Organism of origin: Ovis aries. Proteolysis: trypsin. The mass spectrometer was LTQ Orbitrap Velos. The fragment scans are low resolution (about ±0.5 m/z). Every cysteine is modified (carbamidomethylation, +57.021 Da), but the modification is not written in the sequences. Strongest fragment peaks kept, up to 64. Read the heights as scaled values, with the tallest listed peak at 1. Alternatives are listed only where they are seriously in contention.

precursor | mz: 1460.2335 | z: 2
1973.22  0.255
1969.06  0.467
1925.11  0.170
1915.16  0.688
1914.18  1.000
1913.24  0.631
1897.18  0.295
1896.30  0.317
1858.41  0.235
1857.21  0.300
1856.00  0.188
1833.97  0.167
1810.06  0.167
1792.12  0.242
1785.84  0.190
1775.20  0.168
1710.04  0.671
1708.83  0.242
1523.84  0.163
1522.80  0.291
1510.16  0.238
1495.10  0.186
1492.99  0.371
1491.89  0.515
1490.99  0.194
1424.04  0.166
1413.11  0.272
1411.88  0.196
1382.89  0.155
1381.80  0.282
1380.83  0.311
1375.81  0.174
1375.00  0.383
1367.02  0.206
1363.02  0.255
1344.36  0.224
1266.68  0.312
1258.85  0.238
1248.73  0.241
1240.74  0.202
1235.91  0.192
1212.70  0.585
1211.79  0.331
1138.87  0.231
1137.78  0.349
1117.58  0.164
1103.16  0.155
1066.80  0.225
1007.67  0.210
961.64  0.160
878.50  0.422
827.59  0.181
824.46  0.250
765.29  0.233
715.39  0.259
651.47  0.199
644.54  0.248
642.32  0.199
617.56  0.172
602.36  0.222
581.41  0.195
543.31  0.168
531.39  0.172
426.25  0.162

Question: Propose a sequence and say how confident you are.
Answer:
- GDKVMAIYEGFTVQNEANKYQLSVSK - 0.99

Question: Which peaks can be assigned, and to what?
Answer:
  531.39 b_5
  602.36 b_6
  644.54 y_6-NH3
  715.39 b_7
  824.46 y_7
  827.59 b_15++
  878.50 b_8
  1007.67 b_9
  1066.80 y_9
  1103.16 y_19++
  1137.78 y_10
  1138.87 y_10 isotope
  1211.79 b_11
  1248.73 y_11-H2O
  1266.68 y_11
  1380.83 y_12
  1381.80 y_12 isotope
  1411.88 b_13
  1522.80 b_14-NH3
  1523.84 b_14-NH3 isotope
  1708.83 y_15
  1856.00 y_16
  1913.24 y_17

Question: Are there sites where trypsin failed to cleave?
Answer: missed=2; after K3 and K19.